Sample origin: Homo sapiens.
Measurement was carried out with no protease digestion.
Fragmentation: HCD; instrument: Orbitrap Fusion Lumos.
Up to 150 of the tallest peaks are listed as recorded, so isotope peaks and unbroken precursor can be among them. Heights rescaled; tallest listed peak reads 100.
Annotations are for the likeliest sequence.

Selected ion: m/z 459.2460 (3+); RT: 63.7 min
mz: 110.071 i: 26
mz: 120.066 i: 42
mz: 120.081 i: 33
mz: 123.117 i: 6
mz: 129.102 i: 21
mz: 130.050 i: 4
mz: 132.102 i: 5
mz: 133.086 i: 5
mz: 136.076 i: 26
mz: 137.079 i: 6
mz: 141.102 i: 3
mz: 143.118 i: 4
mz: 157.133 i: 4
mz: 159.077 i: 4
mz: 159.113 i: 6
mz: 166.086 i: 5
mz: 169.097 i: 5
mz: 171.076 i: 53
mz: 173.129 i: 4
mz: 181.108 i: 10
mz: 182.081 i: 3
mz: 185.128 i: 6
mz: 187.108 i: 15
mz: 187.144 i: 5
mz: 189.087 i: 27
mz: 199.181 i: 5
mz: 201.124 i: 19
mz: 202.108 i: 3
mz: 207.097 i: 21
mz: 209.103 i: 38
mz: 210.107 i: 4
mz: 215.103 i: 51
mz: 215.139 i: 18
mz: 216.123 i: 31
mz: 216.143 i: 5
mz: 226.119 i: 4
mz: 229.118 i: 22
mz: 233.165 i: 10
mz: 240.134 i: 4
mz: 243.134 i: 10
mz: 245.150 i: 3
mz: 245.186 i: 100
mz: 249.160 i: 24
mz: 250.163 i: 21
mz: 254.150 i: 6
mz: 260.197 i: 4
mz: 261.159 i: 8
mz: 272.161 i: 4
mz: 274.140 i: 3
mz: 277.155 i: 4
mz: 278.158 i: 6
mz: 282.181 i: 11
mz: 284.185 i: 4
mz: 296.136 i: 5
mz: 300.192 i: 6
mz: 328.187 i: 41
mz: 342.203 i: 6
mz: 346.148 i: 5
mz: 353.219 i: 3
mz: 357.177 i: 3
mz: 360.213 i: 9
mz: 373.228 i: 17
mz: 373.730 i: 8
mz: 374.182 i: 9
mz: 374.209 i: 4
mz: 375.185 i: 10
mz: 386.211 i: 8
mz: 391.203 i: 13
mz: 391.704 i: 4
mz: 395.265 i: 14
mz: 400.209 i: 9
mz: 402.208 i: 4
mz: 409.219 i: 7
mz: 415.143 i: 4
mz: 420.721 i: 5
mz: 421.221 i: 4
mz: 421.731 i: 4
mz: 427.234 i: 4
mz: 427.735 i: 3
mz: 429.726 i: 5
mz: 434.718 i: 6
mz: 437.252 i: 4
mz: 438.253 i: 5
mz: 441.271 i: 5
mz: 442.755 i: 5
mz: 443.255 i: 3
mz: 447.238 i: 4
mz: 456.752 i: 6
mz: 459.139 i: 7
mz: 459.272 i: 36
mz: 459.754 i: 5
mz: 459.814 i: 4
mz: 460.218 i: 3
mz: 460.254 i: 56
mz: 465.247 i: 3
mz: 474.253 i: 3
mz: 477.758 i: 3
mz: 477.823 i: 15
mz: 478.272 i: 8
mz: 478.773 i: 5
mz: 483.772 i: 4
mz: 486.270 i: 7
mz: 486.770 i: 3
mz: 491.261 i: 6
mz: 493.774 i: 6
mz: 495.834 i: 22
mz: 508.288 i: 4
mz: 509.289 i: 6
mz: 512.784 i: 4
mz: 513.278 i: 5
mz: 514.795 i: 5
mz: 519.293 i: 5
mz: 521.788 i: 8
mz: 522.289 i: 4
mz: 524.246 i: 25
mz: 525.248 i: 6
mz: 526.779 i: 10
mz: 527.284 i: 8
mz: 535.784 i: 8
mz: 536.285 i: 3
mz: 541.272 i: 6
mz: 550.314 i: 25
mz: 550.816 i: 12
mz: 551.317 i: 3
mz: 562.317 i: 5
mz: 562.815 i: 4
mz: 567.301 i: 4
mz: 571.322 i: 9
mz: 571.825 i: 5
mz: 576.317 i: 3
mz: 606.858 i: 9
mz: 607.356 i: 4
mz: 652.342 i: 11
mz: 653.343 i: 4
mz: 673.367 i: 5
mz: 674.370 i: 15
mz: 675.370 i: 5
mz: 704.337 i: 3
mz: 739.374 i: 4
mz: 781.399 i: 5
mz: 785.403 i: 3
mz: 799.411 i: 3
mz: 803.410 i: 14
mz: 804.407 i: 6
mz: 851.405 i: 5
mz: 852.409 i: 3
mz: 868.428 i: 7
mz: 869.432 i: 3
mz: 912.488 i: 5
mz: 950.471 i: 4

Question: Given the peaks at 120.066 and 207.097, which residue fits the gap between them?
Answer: Delta = 87.031; match: serine (S) (residue mass 87.032).

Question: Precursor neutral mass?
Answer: Neutral mass = 3 × (m/z − 1.00728) = 1374.716 Da.

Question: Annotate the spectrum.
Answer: 120.07 [y1], 209.10 [b2], 120.08 [Imm-F], 189.09 [y2-18], 110.07 [Imm-H], 524.25 [b5], 207.10 [y2], 652.34 [b6], 526.78 [b10-18^2], 375.19 [y4-18], 181.11 [a2], 400.21 [b7^2], 527.28 [b10-18^2 iso1], 535.78 [b10^2], 409.22 [b4], 456.75 [b8^2], 254.15 [int(ASL-18)], 525.25 [b5 iso1], 296.14 [b3], 781.40 [b7-18], 912.49 [b8], 653.34 [b6 iso1], 272.16 [int(ASL)], 210.11 [b2 iso1], 536.29 [b10^2 iso1], 799.41 [b7], 576.32 [b11-18^2], 274.14 [int(SVS)]

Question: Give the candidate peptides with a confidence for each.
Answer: HASLDKFLASVST
Est. probability: 99%

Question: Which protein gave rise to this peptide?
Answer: Hemoglobin subunit alpha (HBA1, P69905), residues 123 to 135.

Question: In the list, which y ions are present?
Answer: y1 and y2.